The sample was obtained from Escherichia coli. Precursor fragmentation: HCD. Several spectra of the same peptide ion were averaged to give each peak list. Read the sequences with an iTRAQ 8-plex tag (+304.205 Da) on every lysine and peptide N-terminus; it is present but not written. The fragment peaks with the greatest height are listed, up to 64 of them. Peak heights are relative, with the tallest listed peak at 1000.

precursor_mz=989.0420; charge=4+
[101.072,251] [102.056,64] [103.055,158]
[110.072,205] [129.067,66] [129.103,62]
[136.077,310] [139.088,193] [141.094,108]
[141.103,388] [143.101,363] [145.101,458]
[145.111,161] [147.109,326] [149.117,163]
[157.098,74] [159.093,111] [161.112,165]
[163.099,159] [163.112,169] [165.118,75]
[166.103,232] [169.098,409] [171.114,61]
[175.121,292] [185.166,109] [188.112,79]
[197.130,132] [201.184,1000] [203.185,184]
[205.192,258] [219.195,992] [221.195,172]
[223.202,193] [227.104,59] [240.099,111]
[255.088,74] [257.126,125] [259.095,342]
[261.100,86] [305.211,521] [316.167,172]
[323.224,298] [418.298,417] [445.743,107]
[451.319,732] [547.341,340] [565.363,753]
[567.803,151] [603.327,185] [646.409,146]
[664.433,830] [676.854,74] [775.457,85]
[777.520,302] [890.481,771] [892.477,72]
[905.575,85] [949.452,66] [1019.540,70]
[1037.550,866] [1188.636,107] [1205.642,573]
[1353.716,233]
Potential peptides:
1. IEVEDFPAFILVDDKGNDFFQQIVNK | 90%
Modifications: only the fixed ones; Calculated monoisotopic mass: 3952.1390 Da; Matched intensity: 41%; Source protein: Fumarate hydratase class I, anaerobic (fumB, P14407); Residues: 516-541; Organism: Escherichia coli; Residues the ladder does not order: P7-A8, F9-Q21
Matched peaks: 101.072 immonium Q; 102.056 immonium E; 305.211 cleaved tag; 316.167 FPA internal; 418.298 b1; 451.319 y1; 547.341 b2; 565.363 y2; 646.409 b3; 664.433 y3; 775.457 b4; 777.520 y4; 890.481 b5; 905.575 y5; 1019.540 b6-H2O; 1037.550 b6; 1205.642 b8